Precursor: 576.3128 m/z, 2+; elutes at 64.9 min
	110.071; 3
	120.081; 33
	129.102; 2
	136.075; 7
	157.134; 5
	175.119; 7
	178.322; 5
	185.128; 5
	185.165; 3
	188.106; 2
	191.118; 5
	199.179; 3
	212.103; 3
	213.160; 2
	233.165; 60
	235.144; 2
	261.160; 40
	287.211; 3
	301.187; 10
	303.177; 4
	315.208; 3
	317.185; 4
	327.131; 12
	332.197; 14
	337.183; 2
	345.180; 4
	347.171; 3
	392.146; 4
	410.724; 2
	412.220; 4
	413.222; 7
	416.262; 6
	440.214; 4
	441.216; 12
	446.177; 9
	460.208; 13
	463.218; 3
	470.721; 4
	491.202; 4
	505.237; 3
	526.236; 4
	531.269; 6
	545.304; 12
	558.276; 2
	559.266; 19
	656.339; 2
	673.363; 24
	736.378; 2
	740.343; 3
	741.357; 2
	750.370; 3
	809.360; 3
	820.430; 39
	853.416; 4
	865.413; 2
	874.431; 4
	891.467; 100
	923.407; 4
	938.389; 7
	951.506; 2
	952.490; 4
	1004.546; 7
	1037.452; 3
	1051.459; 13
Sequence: FLAFQELQR
Reliability: very strong, 99%
Modified residues: none; Precursor mass error: -2.1 ppm; Explained intensity: 61%; Bond coverage: 8 of 8; Neutral mass: 1150.611 Da; Cleavage: one end was not made by the enzyme
Assigned peaks: F immonium at 120.081, internal LA-CO at 157.134, y1 at 175.119, internal LA at 185.128, a2 at 233.165, b2 at 261.160, y2 at 303.177, b3 at 332.197, y5++ at 337.183, internal AFQ at 347.171, y3 at 416.262, y4 at 545.304, y5-NH3 at 656.339, y5 at 673.363, y6 at 820.430, y7 at 891.467, y8 at 1004.546

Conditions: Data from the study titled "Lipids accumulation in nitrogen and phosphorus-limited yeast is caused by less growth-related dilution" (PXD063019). Organisms in this study: Yarrowia lipolytica and Rhodotorula toruloides. Sample details: strain: IFO0880; material: cells; method: label-free data-dependent acquisition, Orbitrap Fusion Lumos. The proteins underwent trypsin digestion. Fragmentation was done with HCD.